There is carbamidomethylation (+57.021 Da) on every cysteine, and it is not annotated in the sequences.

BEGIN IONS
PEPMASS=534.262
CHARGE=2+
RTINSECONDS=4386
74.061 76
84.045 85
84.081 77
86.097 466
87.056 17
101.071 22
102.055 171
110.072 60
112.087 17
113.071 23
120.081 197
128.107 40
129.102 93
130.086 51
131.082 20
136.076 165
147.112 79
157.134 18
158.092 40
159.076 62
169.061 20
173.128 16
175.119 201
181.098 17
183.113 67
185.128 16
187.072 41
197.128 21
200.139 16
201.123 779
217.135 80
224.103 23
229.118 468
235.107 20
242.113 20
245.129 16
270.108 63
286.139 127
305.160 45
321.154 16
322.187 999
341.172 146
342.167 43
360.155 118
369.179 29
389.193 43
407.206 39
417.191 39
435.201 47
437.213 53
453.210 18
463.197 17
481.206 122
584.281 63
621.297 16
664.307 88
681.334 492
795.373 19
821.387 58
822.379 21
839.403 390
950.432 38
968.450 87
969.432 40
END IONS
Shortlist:
1. VEGTPFDFR - very high, 99%
Modified residues: none
Molecular formula: C49H70N12O15
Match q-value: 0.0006
Observed mass: 1066.509 Da
Residues the ladder does not order: none
Fragment assignments:
m/z 175.12: y1 +R
m/z 322.19: y2 +F
m/z 437.21: y3 +D
m/z 584.28: y4 +F
m/z 681.33: y5 +P
m/z 341.17: y5^2
m/z 839.40: y7 +GT
m/z 968.45: y8 +E
m/z 229.12: b2 +VE
m/z 286.14: b3 +G
m/z 158.09: y1-NH3
m/z 305.16: y2-NH3
m/z 664.31: y5-NH3
m/z 821.39: y7-H2O
m/z 822.38: y7-NH3
m/z 950.43: y8-H2O
m/z 369.18: b4-H2O
m/z 201.12: a2
m/z 131.08: internal GT-CO
m/z 159.08: internal GT
m/z 169.06: internal EG-H2O
m/z 187.07: internal EG
m/z 217.14: internal PF-CO
m/z 245.13: internal PF
m/z 360.16: internal PFD
m/z 74.06: T immonium
m/z 84.05: E-H2O immonium
m/z 102.06: E immonium
m/z 112.09: R-NH3 immonium
m/z 120.08: F immonium

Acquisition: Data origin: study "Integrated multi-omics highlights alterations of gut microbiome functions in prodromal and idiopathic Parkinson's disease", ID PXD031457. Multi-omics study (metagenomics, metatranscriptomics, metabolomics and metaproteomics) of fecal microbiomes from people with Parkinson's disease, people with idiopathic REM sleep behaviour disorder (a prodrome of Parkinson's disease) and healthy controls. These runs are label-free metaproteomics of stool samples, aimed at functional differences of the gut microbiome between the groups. The sample: organism: human gut metagenome; material: feces. The sample was digested using trypsin. Spectra were acquired on Q Exactive HF.